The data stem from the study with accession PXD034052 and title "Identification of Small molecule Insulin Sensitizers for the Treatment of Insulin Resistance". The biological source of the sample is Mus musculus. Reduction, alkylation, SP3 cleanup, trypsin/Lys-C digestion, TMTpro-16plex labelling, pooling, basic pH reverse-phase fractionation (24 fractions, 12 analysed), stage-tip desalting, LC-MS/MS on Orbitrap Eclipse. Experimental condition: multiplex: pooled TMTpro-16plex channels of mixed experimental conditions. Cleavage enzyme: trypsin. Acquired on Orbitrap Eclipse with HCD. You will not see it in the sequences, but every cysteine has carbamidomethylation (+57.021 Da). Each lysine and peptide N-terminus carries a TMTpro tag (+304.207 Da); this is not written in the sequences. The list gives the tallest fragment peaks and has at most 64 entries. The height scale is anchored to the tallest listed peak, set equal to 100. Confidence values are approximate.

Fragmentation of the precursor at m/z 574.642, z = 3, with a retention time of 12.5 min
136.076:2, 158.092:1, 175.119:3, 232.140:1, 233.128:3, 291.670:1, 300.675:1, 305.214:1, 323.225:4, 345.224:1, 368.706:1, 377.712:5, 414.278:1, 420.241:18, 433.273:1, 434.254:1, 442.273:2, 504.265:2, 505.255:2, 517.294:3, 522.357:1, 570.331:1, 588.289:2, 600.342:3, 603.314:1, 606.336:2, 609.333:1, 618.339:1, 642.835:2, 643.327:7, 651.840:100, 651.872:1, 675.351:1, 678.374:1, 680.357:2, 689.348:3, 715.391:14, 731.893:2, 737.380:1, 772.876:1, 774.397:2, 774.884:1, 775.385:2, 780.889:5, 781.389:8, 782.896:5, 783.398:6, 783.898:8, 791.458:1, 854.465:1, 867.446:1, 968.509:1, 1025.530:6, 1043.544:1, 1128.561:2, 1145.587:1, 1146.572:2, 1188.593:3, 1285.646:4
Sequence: DPYGNRPLCIGR
Probability: 99%
Modified residues: only the fixed ones; Theoretical neutral mass: 1720.9004 Da; Matched intensity: 70%; Bond coverage: 10 of 11; From protein: Amidophosphoribosyltransferase (Ppat, Q8CIH9); Protein positions: 199-210; Measured neutral mass: 1720.904 Da; Order taken from the database: N5-R6
Fragment annotation: y11++ at 651.840 | b1 at 420.241 | y6 at 715.391 | y11-NH3++ at 643.327 | y9-NH3 at 1025.530 | y11-NH3 at 1285.646 | y1 at 175.119 | y10-NH3 at 1188.593 | b2 at 517.294 | b9++ at 689.348 | internal-PYGNR at 588.289 | b6++ at 504.265 | immonium Y at 136.076 | b11++ at 774.397 | b3 at 680.357 | y4 at 505.255 | y8-NH3 at 968.509 | b8++ at 609.333 | b4 at 737.380 | y5 at 618.339 | y1-NH3 at 158.092 | y3 at 345.224 | y10++ at 603.314 | y2 at 232.140 | intact tag at 305.214 | y7-NH3 at 854.465